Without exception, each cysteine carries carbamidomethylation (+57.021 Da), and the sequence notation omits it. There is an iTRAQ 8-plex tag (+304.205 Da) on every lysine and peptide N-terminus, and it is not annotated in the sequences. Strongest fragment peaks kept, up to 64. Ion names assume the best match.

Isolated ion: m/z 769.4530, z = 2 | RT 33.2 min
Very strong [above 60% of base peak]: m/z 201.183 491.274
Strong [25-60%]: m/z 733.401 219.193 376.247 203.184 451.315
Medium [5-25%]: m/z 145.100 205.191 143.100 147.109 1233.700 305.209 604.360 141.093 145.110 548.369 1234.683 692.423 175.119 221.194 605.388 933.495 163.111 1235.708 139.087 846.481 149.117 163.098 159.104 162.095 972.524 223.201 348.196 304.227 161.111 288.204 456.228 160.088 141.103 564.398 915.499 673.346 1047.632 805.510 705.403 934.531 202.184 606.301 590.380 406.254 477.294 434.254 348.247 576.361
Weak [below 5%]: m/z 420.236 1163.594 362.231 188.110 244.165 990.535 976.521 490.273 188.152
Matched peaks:
451.32  y1+ +K
548.37  y2+ +P
605.39  y3+ +G
692.42  y4+ +S
805.51  y5+ +I
1047.63  y7+ +IE
376.25  b1+ +A
491.27  b2+ +D
604.36  b3+ +I
733.40  b4+ +E
846.48  b5+ +I
990.54  b7+ +SG
915.50  b6-H2O+
972.52  b7-H2O+
576.36  a3+
705.40  a4+
305.21  cleaved tag
Peptide matches:
* ADIEISGPK - confident
Mods: only the fixed ones
Elemental formula: C54[13C]14H116N16[15N]2O21
Calculated monoisotopic mass: 1536.8973 Da
Precursor error: -3.8 ppm
Share of listed intensity explained: 35%
Bond coverage: 8 of 8
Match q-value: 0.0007
Neutral mass: 1536.891 Da

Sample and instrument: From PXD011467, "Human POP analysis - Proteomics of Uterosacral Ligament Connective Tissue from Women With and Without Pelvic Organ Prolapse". Species of origin: Homo sapiens. The peptides result from digestion with trypsin. Acquisition instrument: Q Exactive.